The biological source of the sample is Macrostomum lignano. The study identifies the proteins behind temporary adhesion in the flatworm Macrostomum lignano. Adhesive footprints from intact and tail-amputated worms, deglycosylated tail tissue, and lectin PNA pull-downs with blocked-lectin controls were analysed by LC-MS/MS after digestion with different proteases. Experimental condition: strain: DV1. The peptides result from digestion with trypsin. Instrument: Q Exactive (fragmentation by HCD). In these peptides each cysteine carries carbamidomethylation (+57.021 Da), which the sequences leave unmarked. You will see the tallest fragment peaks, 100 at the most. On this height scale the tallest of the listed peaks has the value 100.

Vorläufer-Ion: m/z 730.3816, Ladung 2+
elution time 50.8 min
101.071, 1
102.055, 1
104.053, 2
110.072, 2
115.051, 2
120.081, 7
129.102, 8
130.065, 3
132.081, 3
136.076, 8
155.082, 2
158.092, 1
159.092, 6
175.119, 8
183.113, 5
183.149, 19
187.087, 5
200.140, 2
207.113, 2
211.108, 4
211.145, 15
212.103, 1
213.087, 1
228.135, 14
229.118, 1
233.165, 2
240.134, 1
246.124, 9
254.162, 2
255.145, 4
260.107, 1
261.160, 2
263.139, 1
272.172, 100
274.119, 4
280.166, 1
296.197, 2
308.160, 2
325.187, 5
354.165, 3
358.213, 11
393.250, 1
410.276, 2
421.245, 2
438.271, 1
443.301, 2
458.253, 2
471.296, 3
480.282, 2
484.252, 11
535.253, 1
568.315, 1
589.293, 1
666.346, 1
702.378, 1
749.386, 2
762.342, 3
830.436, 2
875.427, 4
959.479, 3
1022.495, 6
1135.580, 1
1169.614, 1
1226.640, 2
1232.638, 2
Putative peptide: LNPLFLYDPDPR, 0.99
Modified residues: none | Chemical formula: C69H102N16O19 | Calculated monoisotopic mass: 1458.7507 Da | Precursor error: -1.4 ppm | Explained intensity: 75% | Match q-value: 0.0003 | Neutral mass: 1458.749 Da | Residues the ladder does not order: L1-N2, Y7-D8, P9-D10
Ions assigned:
- 120.081: immonium F
- 136.076: immonium Y
- 158.092: y1-17
- 175.119: y1
- 183.149: int(PL-28)
- 200.140: a2
- 211.108: b2-17
- 211.145: int(PL)
- 212.103: int(NP)
- 213.087: int(DP)
- 228.135: b2
- 233.165: int(LF-28)
- 254.162: y2-18
- 255.145: y2-17
- 261.160: int(LF)
- 272.172: y2
- 308.160: b3-17
- 325.187: b3
- 358.213: int(PLF)
- 410.276: a4
- 421.245: b4-17
- 438.271: b4
- 471.296: int(PLFL)
- 484.252: y4
- 568.315: b5-17
- 749.386: int(PLFLYD)
- 762.342: y6
- 875.427: y7
- 959.479: b8-17
- 1022.495: y8
- 1135.580: y9
- 1232.638: y10
Probably co-isolated: AYGPIEQIMWPR (2+, m/z 730.87): y3 458.253, y4 589.293, y5 702.378, y6 830.436, y9 1169.614, y10 1226.640